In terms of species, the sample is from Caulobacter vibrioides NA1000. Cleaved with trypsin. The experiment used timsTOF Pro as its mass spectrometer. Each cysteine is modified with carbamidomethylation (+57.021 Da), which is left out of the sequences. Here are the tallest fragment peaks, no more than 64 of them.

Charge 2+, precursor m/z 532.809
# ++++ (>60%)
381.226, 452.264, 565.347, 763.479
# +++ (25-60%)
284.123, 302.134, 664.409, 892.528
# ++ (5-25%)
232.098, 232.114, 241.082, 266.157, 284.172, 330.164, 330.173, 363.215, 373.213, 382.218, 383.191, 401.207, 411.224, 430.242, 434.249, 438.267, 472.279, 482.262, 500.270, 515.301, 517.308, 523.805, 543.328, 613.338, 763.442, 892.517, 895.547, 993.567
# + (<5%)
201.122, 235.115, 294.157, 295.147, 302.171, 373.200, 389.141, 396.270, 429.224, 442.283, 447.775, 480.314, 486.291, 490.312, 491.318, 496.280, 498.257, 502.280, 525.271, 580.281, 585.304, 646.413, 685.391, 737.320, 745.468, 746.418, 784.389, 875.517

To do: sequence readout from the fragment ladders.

For precursor m/z 532.809 and charge 2+: neutral mass 1063.603 Da.

y ladder from the C-terminus, baseline water + proton = 19.018:
y2 284.172: +265.154 = tentatively H + K, order unknown
y3 381.226: +97.054 = P
y4 452.264: +71.038 = A
y5 565.347: +113.083 = L/I
y6 664.409: +99.062 = V
y7 763.479: +99.070 = V
y8 892.528: +129.049 = E
y9 993.567: +101.039 = T
From the last y ion up to MH+: 71.04 = A

Reading from the N-terminal end, the b series starts at a proton (1.007):
b? 302.134: +301.127 = residues not identified by this step
b? 401.207: +99.073 = V
b? 500.270: +99.063 = V

The steps fix ATEVVLAP[265.154], where a mass stands for residues that they leave open. Leu and Ile weigh the same, so both are written L.

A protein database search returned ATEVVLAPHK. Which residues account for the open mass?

Gap 265.154 -> HK (265.154)
Peptide mass: 1063.603 Da (calculated).

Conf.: almost certain
Identified fragments:
284.172 → y2+
381.226 → y3+
452.264 → y4+
565.347 → y5+
664.409 → y6+
763.479 → y7+
892.528 → y8+
993.567 → y9+
302.134 → b3+
401.207 → b4+
500.270 → b5+
363.215 → y3-H2O+
434.249 → y4-H2O+
284.123 → b3-H2O+
383.191 → b4-H2O+
482.262 → b5-H2O+
763.442 → b8-H2O+
472.279 → a5+
523.805 → parent-H2O++
330.164 → int TEV